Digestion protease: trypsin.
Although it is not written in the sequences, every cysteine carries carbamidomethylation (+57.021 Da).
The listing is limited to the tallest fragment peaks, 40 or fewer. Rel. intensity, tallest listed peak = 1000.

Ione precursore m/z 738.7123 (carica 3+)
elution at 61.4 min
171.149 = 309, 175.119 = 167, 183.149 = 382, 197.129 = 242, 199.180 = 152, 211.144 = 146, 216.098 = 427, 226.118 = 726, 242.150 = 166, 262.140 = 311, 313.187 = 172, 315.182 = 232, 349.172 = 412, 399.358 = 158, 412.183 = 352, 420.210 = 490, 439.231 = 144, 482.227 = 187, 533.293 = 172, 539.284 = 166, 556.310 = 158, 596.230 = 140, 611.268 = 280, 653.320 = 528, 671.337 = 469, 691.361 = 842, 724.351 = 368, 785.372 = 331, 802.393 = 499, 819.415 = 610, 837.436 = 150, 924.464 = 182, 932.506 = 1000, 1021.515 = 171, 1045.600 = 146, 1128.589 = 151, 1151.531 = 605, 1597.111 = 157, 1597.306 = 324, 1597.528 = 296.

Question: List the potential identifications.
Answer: QLSQVDPQADSLLQSAIASDK
Match probability: 99%
Not ruled out: none

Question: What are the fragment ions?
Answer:
216.098 int SQ
226.118 int PQ
242.150 b2
262.140 y2
349.172 y3
412.183 int DPQA
420.210 y4
439.231 b4-H2O
533.293 y5
539.284 b5-NH3
556.310 b5
653.320 b6-H2O
671.337 b6
691.361 y7
802.393 y8-NH3
819.415 y8
932.506 y9
1045.600 y10
1151.531 b11-H2O